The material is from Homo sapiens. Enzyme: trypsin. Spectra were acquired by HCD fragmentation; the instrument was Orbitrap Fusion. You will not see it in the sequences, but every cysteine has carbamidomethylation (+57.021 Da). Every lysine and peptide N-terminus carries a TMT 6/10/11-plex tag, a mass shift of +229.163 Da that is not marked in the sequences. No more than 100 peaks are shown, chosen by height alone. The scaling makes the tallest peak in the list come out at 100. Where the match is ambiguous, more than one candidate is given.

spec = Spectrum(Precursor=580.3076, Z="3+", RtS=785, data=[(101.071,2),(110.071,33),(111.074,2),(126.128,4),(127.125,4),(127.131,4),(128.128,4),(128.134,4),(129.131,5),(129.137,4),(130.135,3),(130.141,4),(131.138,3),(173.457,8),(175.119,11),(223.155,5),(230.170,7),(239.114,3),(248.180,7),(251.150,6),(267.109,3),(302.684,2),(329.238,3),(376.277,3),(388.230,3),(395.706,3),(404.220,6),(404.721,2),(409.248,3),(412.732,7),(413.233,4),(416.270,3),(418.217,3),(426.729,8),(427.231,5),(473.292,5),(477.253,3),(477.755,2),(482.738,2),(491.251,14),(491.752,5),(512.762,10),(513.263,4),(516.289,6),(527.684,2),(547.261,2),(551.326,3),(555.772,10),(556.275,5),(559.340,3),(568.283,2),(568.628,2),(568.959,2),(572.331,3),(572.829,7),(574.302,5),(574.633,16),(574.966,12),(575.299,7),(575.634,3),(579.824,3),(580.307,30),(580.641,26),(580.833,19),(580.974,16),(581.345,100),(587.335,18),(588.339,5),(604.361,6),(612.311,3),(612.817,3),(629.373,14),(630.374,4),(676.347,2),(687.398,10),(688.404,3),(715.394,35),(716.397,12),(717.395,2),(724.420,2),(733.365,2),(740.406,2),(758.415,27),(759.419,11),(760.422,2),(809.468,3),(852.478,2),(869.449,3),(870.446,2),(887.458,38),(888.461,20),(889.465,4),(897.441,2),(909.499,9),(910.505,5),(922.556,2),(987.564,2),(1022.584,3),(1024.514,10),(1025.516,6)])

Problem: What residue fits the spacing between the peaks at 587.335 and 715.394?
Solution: The spacing comes out at 128.059. That corresponds to glutamine (Q), residue mass 128.059.

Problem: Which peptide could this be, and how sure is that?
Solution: VSGNQHEELQNVR
Reliability: 0.99

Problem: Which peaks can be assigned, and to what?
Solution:
* 175.119 = y1+
* 388.230 = y3+
* 516.289 = y4+
* 629.373 = y5+
* 758.415 = y6+
* 887.458 = y7+
* 1024.514 = y8+
* 512.762 = y8++
* 329.238 = b1+
* 416.270 = b2+
* 473.292 = b3+
* 587.335 = b4+
* 715.394 = b5+
* 426.729 = b6++
* 491.251 = b7++
* 555.772 = b8++
* 612.311 = b9++
* 676.347 = b10++
* 733.365 = b11++
* 740.406 = y6-H2O+
* 869.449 = y7-H2O+
* 568.283 = y9-NH3++
* 418.217 = b6-NH3++
* 482.738 = b7-NH3++
* 547.261 = b8-NH3++
* 559.340 = a4+
* 687.398 = a5+
* 574.302 = precursor-H2O+++
* 574.633 = precursor-NH3+++
* 580.307 = precursor+++
* 239.114 = int. HE-CO
* 267.109 = int. HE
* 101.071 = immonium Q
* 110.071 = immonium H
* 230.170 = whole tag
* 126.128 = reporter
* 127.125 = reporter
* 127.131 = reporter
* 128.128 = reporter
* 128.134 = reporter
* 129.131 = reporter
* 129.137 = reporter
* 130.135 = reporter
* 130.141 = reporter
* 131.138 = reporter
* 111.074 = immonium H 13C
* 427.231 = b6++ 13C
* 491.752 = b7++ 13C
* 513.263 = y8++ 13C
* 556.275 = b8++ 13C
* 574.966 = precursor-NH3+++ 13C
* 575.299 = precursor-NH3+++ 13C2
* 575.634 = precursor-NH3+++ 13C3
* 580.641 = precursor+++ 13C
* 580.974 = precursor+++ 13C2
* 588.339 = b4+ 13C
* 612.817 = b9++ 13C
* 630.374 = y5+ 13C
* 688.404 = a5+ 13C
* 716.397 = b5+ 13C
* 717.395 = b5+ 13C2
* 759.419 = y6+ 13C
* 760.422 = y6+ 13C2
* 870.446 = y7-H2O+ 13C
* 888.461 = y7+ 13C
* 889.465 = y7+ 13C2
* 1025.516 = y8+ 13C